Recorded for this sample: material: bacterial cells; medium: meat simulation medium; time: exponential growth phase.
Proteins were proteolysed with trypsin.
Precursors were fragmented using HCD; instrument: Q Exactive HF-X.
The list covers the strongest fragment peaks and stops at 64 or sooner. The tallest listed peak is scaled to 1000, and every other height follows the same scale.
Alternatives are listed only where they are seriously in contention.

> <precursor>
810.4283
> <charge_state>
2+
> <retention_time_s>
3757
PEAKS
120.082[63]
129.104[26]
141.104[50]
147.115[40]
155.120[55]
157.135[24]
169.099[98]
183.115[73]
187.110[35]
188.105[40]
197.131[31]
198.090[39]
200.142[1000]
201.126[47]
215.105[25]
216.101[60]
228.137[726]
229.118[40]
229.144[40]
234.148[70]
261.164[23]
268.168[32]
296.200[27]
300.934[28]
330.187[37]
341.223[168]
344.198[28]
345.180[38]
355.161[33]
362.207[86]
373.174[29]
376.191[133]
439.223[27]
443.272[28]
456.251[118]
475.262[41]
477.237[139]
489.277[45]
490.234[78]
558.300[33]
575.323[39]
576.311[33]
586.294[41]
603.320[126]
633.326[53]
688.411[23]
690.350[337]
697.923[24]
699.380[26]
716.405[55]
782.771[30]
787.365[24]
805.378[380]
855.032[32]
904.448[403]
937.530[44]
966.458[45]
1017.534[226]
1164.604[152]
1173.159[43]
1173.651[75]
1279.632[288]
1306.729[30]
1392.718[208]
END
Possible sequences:
- NIIDFLVDGGVDQSK | almost certain, 99%
Molecular formula: C71H114N18O25; Monoisotopic mass: 1618.8203 Da; Error: +13.4 ppm; Intensity explained: 83%; Bond coverage: 13 of 14; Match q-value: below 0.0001; Neutral mass: 1618.842 Da; Order taken from the database: N1-I2
Fragment ions: 120.082 = immonium F; 129.104 = y1-H2O; 147.115 = y1; 187.110 = internal VD-CO; 188.105 = internal QS-CO; 198.090 = internal QS-H2O; 200.142 = a2; 215.105 = internal VD; 216.101 = internal QS; 228.137 = b2; 234.148 = y2; 261.164 = internal FL; 341.223 = b3; 344.198 = y3-H2O; 345.180 = y3-NH3; 362.207 = y3; 376.191 = internal IDF; 439.223 = b4-NH3; 456.251 = b4; 475.262 = internal DFLV; 477.237 = y4; 489.277 = internal IIDF; 558.300 = y5-H2O; 575.323 = a5; 576.311 = y5; 586.294 = b5-NH3; 603.320 = b5; 633.326 = y6; 688.411 = a6; 690.350 = y7; 699.380 = b6-NH3; 716.405 = b6; 787.365 = y8-H2O; 805.378 = y8; 904.448 = y9; 1017.534 = y10; 1164.604 = y11; 1279.632 = y12; 1392.718 = y13